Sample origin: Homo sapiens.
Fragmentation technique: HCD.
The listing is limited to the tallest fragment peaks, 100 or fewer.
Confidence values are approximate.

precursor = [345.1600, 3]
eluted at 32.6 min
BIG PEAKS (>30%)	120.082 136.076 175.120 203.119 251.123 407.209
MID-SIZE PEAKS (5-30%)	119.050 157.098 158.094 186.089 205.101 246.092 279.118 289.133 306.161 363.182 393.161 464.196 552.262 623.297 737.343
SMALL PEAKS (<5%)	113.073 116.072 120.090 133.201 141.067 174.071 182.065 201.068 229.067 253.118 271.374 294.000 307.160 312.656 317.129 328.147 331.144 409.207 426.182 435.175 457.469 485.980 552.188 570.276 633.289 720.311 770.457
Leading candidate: FMNAYTMR, probability 99%
Modified residues: none
Precursor error: +5.9 ppm
Share of listed intensity explained: 79%
Backbone bonds with an ion: 6 of 7
Source protein: Methylthioribulose-1-phosphate dehydratase (APIP, Q96GX9)
Location: 101-108
Taxon: Homo sapiens
Residues whose order the peaks leave open: F1-M2
Ions assigned:
- 175.120: y1
- 306.161: y2
- 407.209: y3
- 570.276: y4
- 279.118: b2
- 393.161: b3
- 464.196: b4
- 158.094: y1-NH3
- 289.133: y2-NH3
- 552.262: y4-H2O
- 623.297: y5-H2O
- 737.343: y6-H2O
- 251.123: a2
- 186.089: NA internal
- 246.092: MN internal
- 317.129: MNA internal
- 120.082: imm. F
- 136.076: imm. Y